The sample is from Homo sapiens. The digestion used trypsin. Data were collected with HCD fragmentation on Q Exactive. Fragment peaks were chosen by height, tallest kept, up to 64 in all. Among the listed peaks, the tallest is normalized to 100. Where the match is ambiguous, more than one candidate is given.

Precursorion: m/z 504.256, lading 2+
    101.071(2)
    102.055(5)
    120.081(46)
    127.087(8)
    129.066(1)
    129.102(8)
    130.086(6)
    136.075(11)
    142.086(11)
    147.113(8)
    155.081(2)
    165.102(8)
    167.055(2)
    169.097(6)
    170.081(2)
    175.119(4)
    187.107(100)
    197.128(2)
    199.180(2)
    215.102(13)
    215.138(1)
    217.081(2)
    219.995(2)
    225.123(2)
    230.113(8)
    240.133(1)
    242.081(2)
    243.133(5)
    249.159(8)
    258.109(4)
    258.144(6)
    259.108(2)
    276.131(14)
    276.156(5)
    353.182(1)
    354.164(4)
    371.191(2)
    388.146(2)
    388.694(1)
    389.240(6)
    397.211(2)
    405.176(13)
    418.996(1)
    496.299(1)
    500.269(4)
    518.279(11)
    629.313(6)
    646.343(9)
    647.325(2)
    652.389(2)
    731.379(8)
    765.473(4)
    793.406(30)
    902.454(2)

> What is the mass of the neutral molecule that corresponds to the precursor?
Neutral mass: 1006.497 Da; formula: (m/z − 1.00728) × 2.

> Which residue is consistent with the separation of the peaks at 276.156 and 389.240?
The match is leucine or isoleucine (L/I): gap 113.084, residue mass 113.084.

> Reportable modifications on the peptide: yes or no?
No modification to report.

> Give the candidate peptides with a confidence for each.
DVFQELEK (0.99)

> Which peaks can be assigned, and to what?
101.071 [immonium Q], 102.055 [immonium E], 120.081 [immonium F], 129.102 [y1-H2O], 130.086 [y1-NH3], 147.113 [y1], 187.107 [a2], 215.102 [b2], 215.138 [EL-CO internal], 225.123 [EL-H2O internal], 230.113 [QE-CO internal], 243.133 [EL internal], 258.109 [QE internal], 258.144 [y2-H2O], 276.156 [y2], 353.182 [QEL-H2O internal], 371.191 [QEL internal], 388.694 [y6-NH3^2], 389.240 [y3], 397.211 [y6^2], 405.176 [FQE internal], 500.269 [y4-H2O], 518.279 [y4], 629.313 [y5-NH3], 646.343 [y5], 793.406 [y6]

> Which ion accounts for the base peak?
The ion a2 accounts for m/z 187.107: the first 2 residues (DV), charge 1+, minus CO.

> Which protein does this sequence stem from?
Kynureninase (KYNU, Q16719), residues 413 to 420.